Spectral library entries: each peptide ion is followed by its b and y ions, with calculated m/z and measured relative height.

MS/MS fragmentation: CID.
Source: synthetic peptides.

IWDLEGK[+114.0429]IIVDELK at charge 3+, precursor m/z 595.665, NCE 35
```
> 260.197|600 y2
> 300.171|2700 b2
> 302.171|300 y5++
> 358.713|900 y6++
> 389.239|800 y3
> 415.198|1899 b3
> 478.745|800 b7++
> 504.266|1999 y4
> 528.282|1100 b4
> 535.287|1500 b8++
> 536.324|700 y8++
> 564.835|2199 y9++
> 603.335|3701 y5
> 629.356|1000 y10++
> 641.364|300 b10++
> 657.324|1999 b5
> 685.898|1300 y11++
> 698.877|200 b11++
> 714.346|400 b6
> 716.419|5400 y6
> 743.412|9999 y12++
> 763.398|600 b12++
> 819.940|100 b13++
> 829.503|2300 y7
> 836.451|5898 y13++
> 956.484|700 b7
> 1069.568|900 b8
> 1071.641|100 y8
> 1128.662|100 y9
```

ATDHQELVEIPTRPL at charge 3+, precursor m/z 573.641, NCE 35
```
> 229.155|300 y2
> 292.182|2400 y5++
> 348.724|600 y6++
> 385.256|100 y3
> 398.185|100 b7++
> 413.245|200 y7++
> 447.719|600 b8++
> 462.779|200 y8++
> 486.303|400 y4
> 512.241|2900 b9++
> 519.321|1100 y9++
> 553.237|100 b5
> 583.356|9999 y5
> 617.309|200 b11++
> 682.279|200 b6
> 696.440|500 y6
> 745.884|1100 b13++
> 795.363|600 b7
> 825.483|400 y7
> 894.432|600 b8
> 924.551|200 y8
> 1023.474|2400 b9
> 1037.635|300 y9
> 1136.558|700 b10
```

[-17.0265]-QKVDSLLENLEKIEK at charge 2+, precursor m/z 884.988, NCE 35
```
> 276.155|300 y2
> 339.203|1300 b3
> 384.219|400 b7++
> 389.239|2199 y3
> 437.256|200 y7++
> 448.740|100 b8++
> 454.230|5600 b4
> 501.777|300 y8++
> 517.334|3701 y4
> 541.262|600 b5
> 558.319|700 y9++
> 562.303|300 b10++
> 614.861|300 y10++
> 626.825|2199 b11++
> 646.377|2400 y5
> 654.346|2500 b6
> 658.377|2600 y11++
> 690.872|600 b12++
> 715.891|2700 y12++
> 747.414|2300 b13++
> 759.461|3100 y6
> 765.425|3701 y13++
> 767.430|3899 b7
> 811.935|9198 b14++
> 829.472|1700 y14++
> 873.504|5600 y7
> 896.472|1100 b8
> 1002.547|9999 y8
> 1010.515|1300 b9
> 1115.631|9398 y9
> 1123.599|1200 b10
> 1228.715|2700 y10
> 1252.642|2500 b11
> 1315.747|8500 y11
> 1380.737|2800 b12
> 1430.774|1400 y12
> 1493.821|3401 b13
> 1529.842|400 y13
> 1622.864|1400 b14
```

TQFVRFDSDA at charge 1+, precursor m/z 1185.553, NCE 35
```
> 632.352|400 b5
> 710.310|100 y6
> 779.420|200 b6
> 894.447|6098 b7
> 956.447|200 y8
> 981.479|200 b8
> 1096.506|9999 b9
```

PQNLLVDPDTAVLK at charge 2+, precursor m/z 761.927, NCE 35
```
> 226.119|800 b2
> 260.197|500 y2
> 340.162|1999 b3
> 359.265|300 y3
> 429.732|200 y8++
> 430.302|300 y4
> 453.246|2800 b4
> 479.266|100 y9++
> 531.350|1700 y5
> 566.330|2800 b5
> 646.377|500 y6
> 649.372|1100 y12++
> 665.398|3601 b6
> 713.401|400 y13++
> 743.430|9999 y7
> 780.425|3300 b7
> 858.457|8598 y8
> 957.525|9198 y9
> 992.505|800 b9
> 1070.609|6401 y10
> 1093.552|200 b10
> 1164.589|300 b11
> 1183.693|1300 y11
> 1263.658|700 b12
> 1297.736|3200 y12
> 1376.742|500 b13
```

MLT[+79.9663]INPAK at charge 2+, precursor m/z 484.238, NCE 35
```
> 147.113|500 y1
> 215.126|200 y4++
> 218.150|800 y2
> 245.132|3701 b2
> 271.668|300 y5++
> 315.203|2600 y3
> 362.175|300 y6++
> 418.717|2099 y7++
> 426.146|3899 b3
> 429.246|4699 y4
> 539.230|500 b4
> 542.330|3200 y5
> 653.273|1700 b5
> 723.344|9999 y6
> 750.326|200 b6
> 821.363|1000 b7
> 836.428|2500 y7
```

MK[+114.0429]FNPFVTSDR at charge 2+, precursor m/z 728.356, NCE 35
```
> 290.146|200 y2
> 374.186|2800 b2
> 377.178|1400 y3
> 440.213|200 b6++
> 468.233|400 y8++
> 478.226|6899 y4
> 489.747|200 b7++
> 521.254|3300 b3
> 540.271|400 b8++
> 541.767|100 y9++
> 577.294|1300 y5
> 583.787|200 b9++
> 635.297|3401 b4
> 641.300|100 b10++
> 662.836|2800 y10++
> 821.415|8798 y7
> 879.418|800 b6
> 935.458|4699 y8
> 978.487|3798 b7
> 1079.534|800 b8
> 1082.526|9999 y9
> 1166.566|400 b9
> 1281.593|500 b10
```

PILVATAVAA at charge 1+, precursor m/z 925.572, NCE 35
```
> 324.228|400 b3
> 423.297|400 b4
> 494.334|500 b5
> 503.282|200 y6
> 595.381|800 b6
> 602.351|100 y7
> 666.419|3401 b7
> 765.487|9999 b8
> 836.524|8398 b9
```

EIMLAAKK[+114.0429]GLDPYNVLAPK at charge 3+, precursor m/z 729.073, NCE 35
```
> 214.647|500 y4++
> 243.134|700 b2
> 244.166|800 y2
> 315.203|1000 y3
> 374.174|1000 b3
> 428.287|600 y4
> 451.261|5400 y8++
> 487.258|700 b4
> 500.286|200 b8++
> 508.774|800 y9++
> 527.355|300 y5
> 528.797|600 b9++
> 558.296|700 b5
> 565.316|200 y10++
> 585.339|1300 b10++
> 593.827|200 y11++
> 629.333|600 b6
> 641.398|1000 y6
> 642.853|8700 b11++
> 691.379|1600 b12++
> 714.896|500 y12++
> 757.428|200 b7
> 778.943|1300 y13++
> 804.461|700 y7
> 814.462|2600 y14++
> 849.981|4599 y15++
> 879.466|200 b15++
> 901.514|9999 y8
> 906.523|4399 y16++
> 936.008|500 b16++
> 972.043|4299 y17++
> 999.566|200 b8
> 1016.541|4299 y9
> 1020.053|200 b18++
> 1028.585|100 y18++
> 1056.587|200 b9
> 1129.625|400 y10
> 1169.671|300 b10
> 1186.647|400 y11
> 1284.698|800 b11
```

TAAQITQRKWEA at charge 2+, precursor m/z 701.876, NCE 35
```
> 219.098|370 y2
> 244.129|864 b3
> 372.188|1728 b4
> 405.177|864 y3
> 459.743|370 y7++
> 485.272|1482 b5
> 499.791|1605 b9++
> 516.285|247 y8++
> 533.272|1235 y4
> 580.315|1605 y9++
> 586.320|8022 b6
> 592.830|6542 b10++
> 615.833|7035 y10++
> 651.352|1975 y11++
> 657.352|9999 b11++
> 689.373|1111 y5
> 714.378|123 b7
> 817.432|987 y6
> 870.479|1728 b8
> 918.479|5556 y7
> 998.574|4814 b9
> 1031.563|2839 y8
> 1159.622|370 y9
> 1184.653|987 b10
> 1230.659|123 y10
```

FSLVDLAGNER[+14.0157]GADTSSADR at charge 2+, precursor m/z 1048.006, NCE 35
```
> 448.215|100 y4
> 525.252|600 y10++
> 535.247|300 y5
> 589.773|100 y11++
> 636.295|8100 y6
> 637.330|1000 b12++
> 646.795|200 y12++
> 672.849|100 b13++
> 675.371|300 b6
> 710.824|300 y14++
> 730.362|100 b14++
> 746.408|500 b7
> 751.322|500 y7
> 767.366|8100 y15++
> 803.430|100 b8
> 822.359|400 y8
> 824.880|600 y16++
> 874.414|300 y17++
> 879.380|1300 y9
> 917.473|300 b9
> 930.956|400 y18++
> 960.950|100 b19++
> 974.472|600 y19++
> 1178.540|200 y11
> 1216.632|600 b11
> 1273.654|100 b12
> 1344.691|600 b13
> 1349.604|100 y13
> 1459.718|9999 b14
> 1560.765|100 b15
> 1647.797|100 b16
> 1648.752|100 y16
> 1734.829|100 b17
> 1805.866|100 b18
> 1920.893|2900 b19
```

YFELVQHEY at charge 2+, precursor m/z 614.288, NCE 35
```
> 182.081|200 y1
> 311.124|4799 y2
> 440.182|3401 b3
> 448.183|3200 y3
> 459.229|400 b7++
> 523.751|2900 b8++
> 532.756|400 y8++
> 553.266|3200 b4
> 576.241|4399 y4
> 652.334|2900 b5
> 675.310|6000 y5
> 780.393|1300 b6
> 788.394|4899 y6
> 917.436|9999 y7
> 1046.494|1200 b8
> 1064.505|500 y8
```